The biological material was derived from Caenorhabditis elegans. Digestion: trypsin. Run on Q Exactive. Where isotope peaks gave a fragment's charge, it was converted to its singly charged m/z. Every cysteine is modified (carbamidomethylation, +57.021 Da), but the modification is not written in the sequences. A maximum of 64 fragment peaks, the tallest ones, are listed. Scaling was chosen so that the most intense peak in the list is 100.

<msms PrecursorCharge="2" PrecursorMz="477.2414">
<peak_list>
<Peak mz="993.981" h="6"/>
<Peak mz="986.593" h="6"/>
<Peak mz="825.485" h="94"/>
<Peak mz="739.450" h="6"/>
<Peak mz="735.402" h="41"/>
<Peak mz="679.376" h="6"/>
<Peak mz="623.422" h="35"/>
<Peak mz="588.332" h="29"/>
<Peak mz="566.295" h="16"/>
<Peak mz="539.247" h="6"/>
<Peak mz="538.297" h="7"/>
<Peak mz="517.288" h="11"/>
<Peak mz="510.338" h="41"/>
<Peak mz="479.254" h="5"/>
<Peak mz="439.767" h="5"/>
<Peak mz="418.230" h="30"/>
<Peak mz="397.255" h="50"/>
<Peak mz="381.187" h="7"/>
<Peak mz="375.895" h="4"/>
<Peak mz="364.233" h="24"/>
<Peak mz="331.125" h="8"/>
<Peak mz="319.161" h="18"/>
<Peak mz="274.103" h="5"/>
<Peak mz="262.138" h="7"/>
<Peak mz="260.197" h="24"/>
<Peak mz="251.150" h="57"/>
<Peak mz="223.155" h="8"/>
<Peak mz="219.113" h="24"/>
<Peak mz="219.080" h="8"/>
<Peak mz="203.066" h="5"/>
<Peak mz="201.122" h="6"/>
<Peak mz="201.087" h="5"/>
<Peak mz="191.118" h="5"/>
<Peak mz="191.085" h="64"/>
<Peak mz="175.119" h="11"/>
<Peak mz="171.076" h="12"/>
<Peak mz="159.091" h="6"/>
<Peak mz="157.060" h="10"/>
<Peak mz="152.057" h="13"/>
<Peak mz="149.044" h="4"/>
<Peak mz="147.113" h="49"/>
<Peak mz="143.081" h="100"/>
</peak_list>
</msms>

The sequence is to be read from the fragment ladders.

The neutral mass is 952.468 Da for the 2+ precursor at m/z 477.2414.

The y series is read from the C-terminus and starts from water plus a proton (19.018):
y1 147.113: +128.095 = K
y2 262.138: +115.025 = D
y3 319.161: +57.023 = G
y4 418.230: +99.069 = V
y5 517.288: +99.058 = V
y6 588.332: +71.044 = A
y7 735.402: +147.070 = F
Step from the last y ion to MH+: 218.07 = a gap consistent with A + M(+15.99), or M + S

Sequence with mass gaps: [218.07]FAVVGDK.

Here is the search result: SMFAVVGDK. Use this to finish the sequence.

Gap 218.07 -> SM (218.073)
The peptide's calculated mass is 952.469 Da.

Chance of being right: 99%
Peak assignments: 147.113 -> y1; 191.085 -> a2; 219.080 -> b2; 262.138 -> y2; 319.161 -> y3; 418.230 -> y4; 517.288 -> y5; 588.332 -> y6; 735.402 -> y7